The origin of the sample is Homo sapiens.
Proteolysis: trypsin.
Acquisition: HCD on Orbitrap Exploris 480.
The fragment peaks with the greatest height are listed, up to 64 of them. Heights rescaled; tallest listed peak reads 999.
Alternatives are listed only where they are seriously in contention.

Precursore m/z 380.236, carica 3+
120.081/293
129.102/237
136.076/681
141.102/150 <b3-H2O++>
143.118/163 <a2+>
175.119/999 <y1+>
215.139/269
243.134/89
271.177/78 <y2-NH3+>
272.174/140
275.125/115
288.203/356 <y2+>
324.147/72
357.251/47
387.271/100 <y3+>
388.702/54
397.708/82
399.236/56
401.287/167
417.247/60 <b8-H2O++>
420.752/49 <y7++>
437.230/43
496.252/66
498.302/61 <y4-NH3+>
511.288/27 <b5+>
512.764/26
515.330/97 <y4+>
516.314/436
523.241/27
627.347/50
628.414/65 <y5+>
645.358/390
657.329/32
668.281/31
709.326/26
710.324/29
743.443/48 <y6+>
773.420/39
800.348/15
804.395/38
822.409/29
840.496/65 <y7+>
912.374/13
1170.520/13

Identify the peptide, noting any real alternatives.
- AVKPN[Deamidated]LQVLR (0.99)

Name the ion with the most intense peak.
The annotation at m/z 175.119 is y1+, which stands for the last residue (R), charge 1+.

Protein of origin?
DNA topoisomerase 3-alpha (TOP3A, Q13472), residues 166 to 175.